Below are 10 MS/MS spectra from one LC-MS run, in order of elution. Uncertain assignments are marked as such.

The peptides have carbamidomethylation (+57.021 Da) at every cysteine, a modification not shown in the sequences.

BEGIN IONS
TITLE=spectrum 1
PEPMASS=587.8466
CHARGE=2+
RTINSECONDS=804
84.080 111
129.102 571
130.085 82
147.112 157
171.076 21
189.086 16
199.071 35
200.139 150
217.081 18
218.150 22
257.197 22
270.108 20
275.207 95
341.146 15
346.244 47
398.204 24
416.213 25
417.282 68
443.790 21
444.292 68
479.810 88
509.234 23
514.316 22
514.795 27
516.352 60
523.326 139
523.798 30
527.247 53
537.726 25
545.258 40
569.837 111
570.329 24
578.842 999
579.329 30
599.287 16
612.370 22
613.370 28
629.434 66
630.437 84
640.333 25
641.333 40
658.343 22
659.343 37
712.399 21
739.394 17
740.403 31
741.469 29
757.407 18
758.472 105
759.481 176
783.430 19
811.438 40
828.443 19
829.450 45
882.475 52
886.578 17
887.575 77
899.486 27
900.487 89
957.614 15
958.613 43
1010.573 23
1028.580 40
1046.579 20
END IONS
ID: ESAKEIVAAKK isolated at M+1
ID confidence: 99%
Not ruled out: none found
Mods: none
Fragment matches:
immonium K-NH3: 84.080
y1-H2O: 129.102
y1-NH3: 130.085
y1: 147.112
a2: 189.086
b2-H2O: 199.071
int AK: 200.139
b2: 217.081
y2-H2O: 257.197
b3-H2O: 270.108
y2: 275.207
y3: 346.244
b4-H2O: 398.204
b4: 416.213
y4: 417.282
y8²⁺: 443.790
y8²⁺+i: 444.292
y10-NH3²⁺: 514.316
y5: 516.352
b5-H2O: 527.247
b5: 545.258
precursor-NH3²⁺: 578.842
y6: 629.434
y6+i: 630.437
b6-H2O: 640.333
b6-H2O+i: 641.333
b6: 658.343
b6+i: 659.343
b7-H2O: 739.394
b7-H2O+i: 740.403
b7: 757.407
y7: 758.472
y7+i: 759.481
b8: 828.443
b8+i: 829.450
y8: 886.578
y8+i: 887.575
b9: 899.486
b9+i: 900.487
y9: 957.614
y9+i: 958.613

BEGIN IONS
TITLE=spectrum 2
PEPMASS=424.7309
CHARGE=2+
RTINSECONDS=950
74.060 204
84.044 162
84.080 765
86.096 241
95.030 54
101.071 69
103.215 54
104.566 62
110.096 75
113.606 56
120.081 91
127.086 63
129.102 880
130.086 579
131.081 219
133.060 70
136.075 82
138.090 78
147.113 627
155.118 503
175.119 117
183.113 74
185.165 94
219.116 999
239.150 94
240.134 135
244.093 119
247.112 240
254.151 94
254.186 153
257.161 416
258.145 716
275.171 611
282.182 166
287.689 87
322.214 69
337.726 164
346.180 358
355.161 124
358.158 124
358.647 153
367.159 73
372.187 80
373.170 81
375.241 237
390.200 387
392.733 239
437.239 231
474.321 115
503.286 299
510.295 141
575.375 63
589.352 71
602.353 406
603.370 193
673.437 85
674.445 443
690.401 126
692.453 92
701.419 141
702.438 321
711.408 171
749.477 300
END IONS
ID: M(ox)VVIN(deam)QK
ID confidence: 99%
Not ruled out: none found
Mods: oxidation on M1 and deamidation on N5
Fragment matches:
immonium Q-NH3: 84.044
immonium K-NH3: 84.080
immonium L/I: 86.096
immonium Q: 101.071
y1-H2O: 129.102
y1-NH3: 130.086
y1: 147.113
b2-CH4SO: 183.113
a2: 219.116
b2: 247.112
y2-H2O: 257.161
y2-NH3: 258.145
y2: 275.171
b3-CH4SO: 282.182
b3: 346.180
y3-H2O: 372.187
y3-NH3: 373.170
y3: 390.200
precursor-CH4SO²⁺: 392.733
y4: 503.286
b5-CH4SO: 510.295
y5: 602.353
y6: 701.419

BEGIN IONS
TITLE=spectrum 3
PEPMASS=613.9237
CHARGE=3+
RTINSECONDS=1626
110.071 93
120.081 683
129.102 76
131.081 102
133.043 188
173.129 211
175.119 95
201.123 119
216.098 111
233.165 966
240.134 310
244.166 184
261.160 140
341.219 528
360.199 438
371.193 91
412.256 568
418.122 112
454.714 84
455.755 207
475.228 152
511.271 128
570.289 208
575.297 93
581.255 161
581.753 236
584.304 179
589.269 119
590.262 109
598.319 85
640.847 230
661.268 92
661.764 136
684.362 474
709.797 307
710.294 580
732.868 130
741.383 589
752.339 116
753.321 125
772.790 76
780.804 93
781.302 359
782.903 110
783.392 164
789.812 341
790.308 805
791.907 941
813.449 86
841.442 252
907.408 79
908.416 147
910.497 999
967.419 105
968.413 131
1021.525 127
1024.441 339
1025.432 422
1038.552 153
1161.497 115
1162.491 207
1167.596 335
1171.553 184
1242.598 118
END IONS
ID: FICPCHGSQYN(deam)DQGR
ID confidence: 75%
Not ruled out: FICPCHGSQ(deam)YNDQGR (confidence 20%)
The site of the modification is ambiguous.
Fragment matches under the best match:
immonium H: 110.071
immonium F: 120.081
immonium C(cam): 133.043
y1: 175.119
a2: 233.165
b2: 261.160
y3: 360.199
int CPC: 418.122
y4: 475.228
y10²⁺: 581.753
y5: 590.262
y11²⁺: 661.764
y12²⁺: 710.294
y6: 753.321
y13-H2O²⁺: 781.302
y13²⁺: 790.308
y8: 968.413
y9: 1025.432
y10: 1162.491

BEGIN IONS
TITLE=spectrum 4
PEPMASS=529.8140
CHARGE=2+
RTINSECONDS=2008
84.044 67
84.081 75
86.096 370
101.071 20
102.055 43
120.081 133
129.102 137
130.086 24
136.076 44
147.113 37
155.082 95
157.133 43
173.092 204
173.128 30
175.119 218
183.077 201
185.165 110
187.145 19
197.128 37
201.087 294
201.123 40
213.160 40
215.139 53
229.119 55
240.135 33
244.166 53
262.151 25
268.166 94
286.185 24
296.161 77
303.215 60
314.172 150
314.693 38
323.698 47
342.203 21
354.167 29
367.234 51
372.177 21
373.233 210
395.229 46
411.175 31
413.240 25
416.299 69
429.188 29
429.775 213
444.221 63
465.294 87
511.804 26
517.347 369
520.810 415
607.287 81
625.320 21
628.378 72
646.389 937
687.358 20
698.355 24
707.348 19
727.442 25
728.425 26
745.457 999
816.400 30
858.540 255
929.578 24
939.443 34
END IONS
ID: EAIVETIKR
ID confidence: 99%
Not ruled out: none found
Mods: none
Fragment matches:
immonium E-H2O: 84.044
immonium K-NH3: 84.081
immonium L/I: 86.096
a1: 102.055
a2: 173.092
y1: 175.119
b2-H2O: 183.077
int IV-CO: 185.165
int TI-CO: 187.145
int TI-H2O: 197.128
b2: 201.087
int VE-CO: 201.123
int IV: 213.160
int TI: 215.139
int VE: 229.119
y2-NH3: 286.185
b3-H2O: 296.161
y2: 303.215
b3: 314.172
y5-H2O²⁺: 314.693
y5²⁺: 323.698
int IVE: 342.203
y6²⁺: 373.233
b4-H2O: 395.229
b4: 413.240
y3: 416.299
y7²⁺: 429.775
y8²⁺: 465.294
y4: 517.347
precursor-H2O²⁺: 520.810
b6-H2O: 625.320
y5-H2O: 628.378
y5: 646.389
y6-H2O: 727.442
y6-NH3: 728.425
y6: 745.457
y7: 858.540
y8: 929.578

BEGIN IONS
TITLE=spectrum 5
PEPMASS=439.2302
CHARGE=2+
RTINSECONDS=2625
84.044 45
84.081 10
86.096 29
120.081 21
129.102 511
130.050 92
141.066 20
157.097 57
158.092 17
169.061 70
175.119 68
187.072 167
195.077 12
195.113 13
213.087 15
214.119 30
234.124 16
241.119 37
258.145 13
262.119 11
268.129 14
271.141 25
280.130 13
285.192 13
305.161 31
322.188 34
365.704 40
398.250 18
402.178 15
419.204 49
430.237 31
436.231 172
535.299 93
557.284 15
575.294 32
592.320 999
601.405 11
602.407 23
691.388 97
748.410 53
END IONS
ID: Q(deam)GVGVNFR
ID confidence: 99%
Not ruled out: none found
Mods: deamidation on Q1
Fragment matches:
immonium F: 120.081
int GV-CO: 129.102
int GV: 157.097
y1-NH3: 158.092
b2-H2O: 169.061
y1: 175.119
b2: 187.072
int VN: 214.119
int NF-CO: 234.124
a3: 258.145
int NF: 262.119
b3-H2O: 268.129
int GVN: 271.141
y2-NH3: 305.161
y2: 322.188
y3-NH3: 419.204
y3: 436.231
y4: 535.299
y5-NH3: 575.294
y5: 592.320
y6: 691.388
y7: 748.410

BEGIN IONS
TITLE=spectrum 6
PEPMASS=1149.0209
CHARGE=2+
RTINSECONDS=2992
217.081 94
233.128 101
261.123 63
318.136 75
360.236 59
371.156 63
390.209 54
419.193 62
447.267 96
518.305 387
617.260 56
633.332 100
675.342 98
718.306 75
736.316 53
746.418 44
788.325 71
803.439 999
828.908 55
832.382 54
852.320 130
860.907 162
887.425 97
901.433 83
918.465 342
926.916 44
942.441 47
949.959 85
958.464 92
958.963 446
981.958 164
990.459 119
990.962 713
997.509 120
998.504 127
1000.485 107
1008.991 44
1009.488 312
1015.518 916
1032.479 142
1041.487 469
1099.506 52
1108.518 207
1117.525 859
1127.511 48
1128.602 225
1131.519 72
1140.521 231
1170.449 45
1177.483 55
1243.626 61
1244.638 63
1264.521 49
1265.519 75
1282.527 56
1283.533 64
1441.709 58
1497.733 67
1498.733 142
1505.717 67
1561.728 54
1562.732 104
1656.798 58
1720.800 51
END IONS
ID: TDTPYGTGGGM(ox)DLPN(deam)GLDASGRK
ID confidence: 99%
Not ruled out: none found
Mods: oxidation on M11 and deamidation on N15
Fragment matches:
b2: 217.081
int PY-CO: 233.128
int PY: 261.123
y3: 360.236
int TPYG: 419.193
y4: 447.267
y5: 518.305
b6-H2O: 617.260
y6: 633.332
b7-H2O: 718.306
b7: 736.316
y7: 746.418
y8: 803.439
y9-NH3: 901.433
y9: 918.465
y20-CH4SO²⁺: 958.464
y20²⁺: 990.459
y10-H2O: 997.509
y10-H2O+i: 998.504
y10: 1015.518
y21-NH3²⁺: 1032.479
y11: 1128.602
y12: 1243.626
y12+i: 1244.638
b13-H2O: 1264.521
b13-H2O+i: 1265.519
b13: 1282.527
b13+i: 1283.533
y16-CH4SO: 1497.733
y16: 1561.728

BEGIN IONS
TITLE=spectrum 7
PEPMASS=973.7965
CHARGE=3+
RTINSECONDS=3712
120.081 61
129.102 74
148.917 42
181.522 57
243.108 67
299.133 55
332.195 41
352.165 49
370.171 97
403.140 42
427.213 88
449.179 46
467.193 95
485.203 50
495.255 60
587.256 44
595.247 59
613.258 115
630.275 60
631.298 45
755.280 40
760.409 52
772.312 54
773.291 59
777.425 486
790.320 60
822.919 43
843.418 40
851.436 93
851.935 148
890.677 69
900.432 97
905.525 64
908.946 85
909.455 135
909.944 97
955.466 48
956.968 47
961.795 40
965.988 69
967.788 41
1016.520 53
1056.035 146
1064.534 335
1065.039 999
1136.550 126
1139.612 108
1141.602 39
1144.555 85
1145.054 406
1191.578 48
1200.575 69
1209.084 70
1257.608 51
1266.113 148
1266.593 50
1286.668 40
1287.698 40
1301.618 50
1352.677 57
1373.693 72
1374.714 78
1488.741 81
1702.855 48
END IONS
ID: GTGTANQCPTIDGGVDSFSFKPGKYNAK isolated at M+2
ID confidence: 65%
Not ruled out: GTGTAN(deam)QCPTIDGGVDSFSFKPGKYNAK isolated at M+1 (confidence 15%); GTGTANQ(deam)CPTIDGGVDSFSFKPGKYNAK isolated at M+1 (confidence 10%)
The 1 Da shift has two readings: isotope or deamidation.
Fragment matches under the best match:
immonium F: 120.081
y1-H2O: 129.102
b4-H2O: 299.133
y3: 332.195
b5-H2O: 370.171
int NQC: 403.140
b6-NH3: 485.203
y4: 495.255
b7-NH3: 613.258
b7: 630.275
y7-NH3: 760.409
b8-H2O: 772.312
b8-NH3: 773.291
y7: 777.425
b8: 790.320
y15²⁺: 822.919
y16²⁺: 851.436
y16²⁺+i: 851.935
y17-NH3²⁺: 900.432
y8: 905.525
y17²⁺: 908.946
y17²⁺+i: 909.455
y18-NH3²⁺: 956.968
y20-NH3²⁺: 1056.035
y20²⁺: 1064.534
y20²⁺+i: 1065.039
y10: 1139.612
y21²⁺: 1144.555
y21²⁺+i: 1145.054
y11: 1286.668
y13: 1488.741

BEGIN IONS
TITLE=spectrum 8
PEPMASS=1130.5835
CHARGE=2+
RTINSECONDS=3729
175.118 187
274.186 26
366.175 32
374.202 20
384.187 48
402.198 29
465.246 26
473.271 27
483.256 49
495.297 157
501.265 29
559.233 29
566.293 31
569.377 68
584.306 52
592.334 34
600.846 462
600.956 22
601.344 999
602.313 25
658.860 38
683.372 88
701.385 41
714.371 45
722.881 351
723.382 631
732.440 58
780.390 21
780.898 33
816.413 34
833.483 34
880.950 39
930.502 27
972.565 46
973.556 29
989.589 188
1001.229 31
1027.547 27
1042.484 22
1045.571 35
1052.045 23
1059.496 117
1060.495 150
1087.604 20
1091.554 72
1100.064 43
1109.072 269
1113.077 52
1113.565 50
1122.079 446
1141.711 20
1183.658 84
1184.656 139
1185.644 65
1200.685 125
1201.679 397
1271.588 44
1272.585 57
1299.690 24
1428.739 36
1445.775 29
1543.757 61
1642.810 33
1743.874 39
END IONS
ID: GTGSVVTVDQDPN(deam)TRYPVVVR
ID confidence: 99%
Not ruled out: none found
Mods: deamidation on N13
Fragment matches:
y1: 175.118
y2: 274.186
a5: 374.202
b5-H2O: 384.187
b5: 402.198
a6: 473.271
b6-H2O: 483.256
b6: 501.265
y5: 569.377
b7-H2O: 584.306
y10-H2O²⁺: 592.334
y10²⁺: 601.344
b7: 602.313
y11²⁺: 658.860
b8-H2O: 683.372
b8: 701.385
y12-NH3²⁺: 714.371
y12²⁺: 722.881
y6: 732.440
y13²⁺: 780.390
y13²⁺+i: 780.898
b9: 816.413
y8-NH3: 972.565
y8: 989.589
b11-NH3: 1042.484
b11: 1059.496
b11+i: 1060.495
y9-NH3: 1087.604
precursor-NH3²⁺: 1122.079
y10-H2O: 1183.658
y10-NH3: 1184.656
y10: 1201.679
b13: 1271.588
b13+i: 1272.585
y11-NH3: 1299.690

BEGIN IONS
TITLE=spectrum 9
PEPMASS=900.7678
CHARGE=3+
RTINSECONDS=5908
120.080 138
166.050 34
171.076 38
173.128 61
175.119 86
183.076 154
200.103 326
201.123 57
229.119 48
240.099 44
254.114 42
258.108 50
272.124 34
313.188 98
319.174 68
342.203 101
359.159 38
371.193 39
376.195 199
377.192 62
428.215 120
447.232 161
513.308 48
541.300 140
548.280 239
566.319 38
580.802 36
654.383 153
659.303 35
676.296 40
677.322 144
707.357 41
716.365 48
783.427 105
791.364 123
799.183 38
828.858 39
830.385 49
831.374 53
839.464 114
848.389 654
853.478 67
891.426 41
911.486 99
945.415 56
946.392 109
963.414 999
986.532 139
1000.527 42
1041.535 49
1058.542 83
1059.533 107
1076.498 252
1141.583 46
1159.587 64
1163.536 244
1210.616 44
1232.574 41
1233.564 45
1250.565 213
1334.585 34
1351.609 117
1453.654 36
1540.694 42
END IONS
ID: AQLDLLEQFTSTTSSIN(deam)GNETAGGSR isolated at M+2
ID confidence: 90%
Not ruled out: none found
Mods: deamidation on N17
Fragment matches:
immonium F: 120.080
int SI-CO: 173.128
y1: 175.119
b2-NH3: 183.076
b2: 200.103
int SI: 201.123
int LD: 229.119
int EQ-H2O: 240.099
int EQ: 258.108
b3: 313.188
y3: 319.174
int LDL: 342.203
int ETAG: 359.159
int LEQ: 371.193
y4: 376.195
b4: 428.215
y5: 447.232
a5: 513.308
b5: 541.300
y6: 548.280
b6: 654.383
y7: 677.322
b7: 783.427
y8: 791.364
y9-H2O: 830.385
y9: 848.389
b8: 911.486
y10-NH3: 946.392
y10: 963.414
b9-NH3: 1041.535
y11: 1076.498
b10-H2O: 1141.583
y12: 1163.536
y13: 1250.565
y14-NH3: 1334.585
y14: 1351.609

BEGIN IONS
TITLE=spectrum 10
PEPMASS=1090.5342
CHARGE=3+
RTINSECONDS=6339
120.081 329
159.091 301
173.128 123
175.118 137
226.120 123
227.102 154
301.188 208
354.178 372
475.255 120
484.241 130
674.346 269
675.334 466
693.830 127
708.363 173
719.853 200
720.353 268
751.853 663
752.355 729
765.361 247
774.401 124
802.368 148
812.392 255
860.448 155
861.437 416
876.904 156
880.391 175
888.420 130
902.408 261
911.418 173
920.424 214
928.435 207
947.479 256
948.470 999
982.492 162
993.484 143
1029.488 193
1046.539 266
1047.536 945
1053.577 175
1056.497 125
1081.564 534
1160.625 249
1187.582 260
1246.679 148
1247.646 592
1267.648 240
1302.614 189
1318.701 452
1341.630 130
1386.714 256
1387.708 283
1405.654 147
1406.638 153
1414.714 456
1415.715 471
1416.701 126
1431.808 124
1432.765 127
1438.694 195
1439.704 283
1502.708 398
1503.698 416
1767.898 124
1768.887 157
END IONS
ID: LSSSPEEKTEVDTFNSSLASLVSSVAQ(deam)NDVK
ID confidence: 85%
Not ruled out: none found
Mods: deamidation on Q27
Fragment matches:
immonium F: 120.081
a2: 173.128
y4: 475.255
int PEEK: 484.241
y6: 675.334
y7: 774.401
y17²⁺: 860.448
y8: 861.437
b17-NH3²⁺: 911.418
y9: 948.470
y10: 1047.536
y11: 1160.625
b11: 1187.582
y12: 1247.646
b12: 1302.614
y13: 1318.701
y27-NH3²⁺: 1439.704

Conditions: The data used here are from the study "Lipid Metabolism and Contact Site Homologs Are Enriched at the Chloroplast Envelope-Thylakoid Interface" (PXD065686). The specimen is from Lathyrus oleraceus. Conditions of this sample: material: chloroplast membrane fraction; extract: sucrose gradient membrane fraction, in-gel tryptic digest. The digestion used trypsin. Instrument of acquisition: Orbitrap Eclipse.